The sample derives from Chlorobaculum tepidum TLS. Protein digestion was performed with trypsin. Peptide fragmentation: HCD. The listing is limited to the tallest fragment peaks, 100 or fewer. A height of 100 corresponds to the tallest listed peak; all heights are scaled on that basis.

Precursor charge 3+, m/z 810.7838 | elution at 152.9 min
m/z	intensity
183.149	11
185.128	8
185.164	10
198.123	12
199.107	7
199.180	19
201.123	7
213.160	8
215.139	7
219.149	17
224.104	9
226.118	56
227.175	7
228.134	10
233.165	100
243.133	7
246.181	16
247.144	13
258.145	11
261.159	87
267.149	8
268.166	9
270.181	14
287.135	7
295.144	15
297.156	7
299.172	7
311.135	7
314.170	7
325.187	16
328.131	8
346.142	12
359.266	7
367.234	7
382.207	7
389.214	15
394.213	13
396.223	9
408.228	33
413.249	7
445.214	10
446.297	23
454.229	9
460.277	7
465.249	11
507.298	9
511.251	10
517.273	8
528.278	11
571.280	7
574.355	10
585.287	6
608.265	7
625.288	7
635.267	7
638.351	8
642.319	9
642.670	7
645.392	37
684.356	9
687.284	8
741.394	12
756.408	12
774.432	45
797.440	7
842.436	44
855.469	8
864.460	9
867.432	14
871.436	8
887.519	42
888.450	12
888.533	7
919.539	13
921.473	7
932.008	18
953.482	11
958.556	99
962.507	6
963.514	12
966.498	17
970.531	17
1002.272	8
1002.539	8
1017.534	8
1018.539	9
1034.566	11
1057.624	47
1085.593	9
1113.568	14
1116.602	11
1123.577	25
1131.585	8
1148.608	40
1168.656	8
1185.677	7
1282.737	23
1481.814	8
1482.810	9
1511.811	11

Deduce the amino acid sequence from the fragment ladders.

The precursor's neutral mass is 2429.330 Da, given m/z 810.7838 and charge 3+.

y ladder, read from the C-terminal end, beginning with water plus a proton (19.018):
y2 246.181: +227.163 = a gap that could be K + V
y3 359.266: +113.085 = L/I
y4 446.297: +87.031 = S
y5 574.355: +128.058 = Q
y6 645.392: +71.037 = A
y7 774.432: +129.040 = E
y8 887.519: +113.087 = L/I
y9 958.556: +71.037 = A
y10 1057.624: +99.068 = V
y11 1185.677: +128.053 = Q
y12 1282.737: +97.060 = P
y14 1511.811: +229.074 = a gap that could be D + N
MH+ minus the last y ion: 918.53 = a gap, not read here

The b ladder begins at 1.007 (a proton) and is read from the N-terminus:
b2 261.159: +260.152 = a gap that could be F + L/I
b3 408.228: +147.069 = F
b4 507.298: +99.070 = V
b 919.539: +412.241 = a gap, not read here
b 1034.566: +115.027 = D
b 1148.608: +114.042 = N

Reading, N- to C-terminus: {260.152}FV{412.241}DNPQVALEAQSL{227.163} (unresolved stretches are given as masses). Mass does not tell L from I, so L stands for either.

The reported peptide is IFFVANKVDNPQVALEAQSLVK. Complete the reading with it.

260.152: IF, 260.152 by calculation
412.241: ANKV, 412.243 by calculation
227.163: VK, 227.163 by calculation
Peptide mass: 2429.332 Da (calculated).

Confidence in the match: 99%
Explained peaks:
m/z 185.128: internal AL
m/z 185.164: internal LV-CO
m/z 198.123: internal PQ-CO
m/z 201.123: internal SL
m/z 213.160: internal LV
m/z 215.139: y4-NH3++
m/z 219.149: internal FV-CO
m/z 226.118: internal PQ
m/z 228.134: internal QV
m/z 233.165: a2
m/z 243.133: internal LE
m/z 246.181: y2
m/z 247.144: internal FV
m/z 261.159: b2
m/z 267.149: internal FF-CO
m/z 287.135: internal AQS
m/z 295.144: internal FF
m/z 299.172: internal QVA
m/z 314.170: internal ALE
m/z 325.187: internal PQV
m/z 359.266: y3
m/z 394.213: internal FFV
m/z 396.223: internal PQVA
m/z 408.228: b3
m/z 413.249: internal VANK
m/z 446.297: y4
m/z 460.277: b8++
m/z 465.249: internal FFVA
m/z 507.298: b4
m/z 574.355: y5
m/z 638.351: internal PQVALE
m/z 645.392: y6
m/z 756.408: y14++
m/z 774.432: y7
m/z 887.519: y8
m/z 919.539: b8
m/z 958.556: y9
m/z 1017.534: b9-NH3
m/z 1018.539: b9-NH3 13C
m/z 1034.566: b9
m/z 1057.624: y10
m/z 1085.593: y20++
m/z 1131.585: b10-NH3
m/z 1148.608: b10
m/z 1168.656: y11-NH3
m/z 1185.677: y11
m/z 1282.737: y12
m/z 1511.811: y14